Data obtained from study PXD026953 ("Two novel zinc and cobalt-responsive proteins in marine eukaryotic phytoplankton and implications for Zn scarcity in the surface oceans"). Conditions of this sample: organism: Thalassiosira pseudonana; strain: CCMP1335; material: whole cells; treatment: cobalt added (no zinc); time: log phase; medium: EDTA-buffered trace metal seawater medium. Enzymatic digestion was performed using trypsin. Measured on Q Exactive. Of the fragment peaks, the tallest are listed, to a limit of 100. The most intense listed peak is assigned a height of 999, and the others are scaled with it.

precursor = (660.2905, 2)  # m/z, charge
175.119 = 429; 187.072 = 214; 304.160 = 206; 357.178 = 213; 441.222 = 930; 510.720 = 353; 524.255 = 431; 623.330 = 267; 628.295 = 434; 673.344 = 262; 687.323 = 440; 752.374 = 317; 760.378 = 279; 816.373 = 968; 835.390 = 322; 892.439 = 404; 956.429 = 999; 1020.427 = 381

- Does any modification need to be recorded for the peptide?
  Yes, the peptide is modified: oxidation on M5 and oxidation on M8.

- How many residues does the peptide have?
  11 residues long.

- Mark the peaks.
  y1 = 175.119, y2 = 304.160, y3 = 441.222, y5 = 687.323, y6 = 816.373, y8 = 1020.427, y8++ = 510.720, b2 = 187.072, b4 = 357.178, y4-CH4SO = 524.255, y5-CH4SO = 623.330, y6-CH4SO = 752.374, y8-CH4SO = 956.429, p-CH4SO++ = 628.295

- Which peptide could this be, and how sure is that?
  1. ADLGM(+15.99)EVM(+15.99)HER (confidence 99%)

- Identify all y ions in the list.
  y1, y2, y3, y5, y6 and y8.

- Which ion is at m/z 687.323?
  mz=687.323; ion=y5; description=the last 5 residues (VMHER), charge 1+